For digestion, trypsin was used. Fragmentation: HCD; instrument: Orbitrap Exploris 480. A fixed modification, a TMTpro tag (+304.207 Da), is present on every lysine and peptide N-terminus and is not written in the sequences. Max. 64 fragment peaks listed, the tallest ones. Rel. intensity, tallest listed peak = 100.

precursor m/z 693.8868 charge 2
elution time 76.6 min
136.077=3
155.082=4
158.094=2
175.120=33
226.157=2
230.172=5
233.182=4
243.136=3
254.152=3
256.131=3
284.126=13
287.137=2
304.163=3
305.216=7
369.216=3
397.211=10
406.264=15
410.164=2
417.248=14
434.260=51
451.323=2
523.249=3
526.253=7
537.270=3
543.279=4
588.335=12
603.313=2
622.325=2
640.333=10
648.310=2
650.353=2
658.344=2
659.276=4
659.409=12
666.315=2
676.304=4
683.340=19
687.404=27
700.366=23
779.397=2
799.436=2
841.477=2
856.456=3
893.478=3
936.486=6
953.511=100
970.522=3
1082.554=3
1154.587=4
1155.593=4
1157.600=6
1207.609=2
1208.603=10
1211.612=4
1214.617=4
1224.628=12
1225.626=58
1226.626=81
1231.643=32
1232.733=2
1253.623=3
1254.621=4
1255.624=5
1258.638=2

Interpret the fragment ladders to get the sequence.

A precursor at m/z 693.8868 with charge 2+ means a neutral mass of 1385.759 Da.

y ions: C-terminus first, starting mass water plus a proton (19.018):
y1 175.120: +156.102 = R
y2 304.163: +129.043 = E
y3 417.248: +113.085 = L/I
y(n) 603.313: +186.065 = a gap, perhaps W, or A + D, or E + G
y(n) 700.366: +97.053 = P
y(n) 799.436: +99.070 = V
y(n) 856.456: +57.020 = G
y(n) 953.511: +97.055 = P
From the end of the y ladder to the whole peptide (MH+): 433.26 = E with the terminal +304.21

Here is the b series, read from the N-terminus and starting from a proton (1.007):
b1 434.260: +433.253 = E with the terminal +304.21
b3 588.335: +154.075 = a gap, perhaps G + P
b4 687.404: +99.069 = V
b6 841.477: +154.073 = a gap, perhaps G + P
b7 970.522: +129.045 = E
Step from the last b ion to MH+ less water: 398.23 = a gap that this step does not resolve

Given the precursor mass, the b ion at 841.477 and the y ion at 603.313 break bonds that are 57.02 apart: G

The matched sequence, EPGVPGELER, has a theoretical mass of 1385.748 Da. These steps cannot tell L from I.

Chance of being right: 0.99
Labelled peaks: y9 (953.511); b1 (434.260); y1 (175.120); b4 (687.404); y6 (700.366); y6-NH3 (683.340); a1 (406.264); y3 (417.248); int PGE (284.126); a4 (659.409); b3 (588.335); int PGEL (397.211); cleaved tag (305.216); int PGELE (526.253); y9-NH3 (936.486); int PG (155.082); y2 (304.163); y8 (856.456); int PGV (254.152); int EL (243.136); b7 (970.522); int PGVPGE (537.270); y1-NH3 (158.094); y2-NH3 (287.137); b6 (841.477); y5 (603.313); y7 (799.436)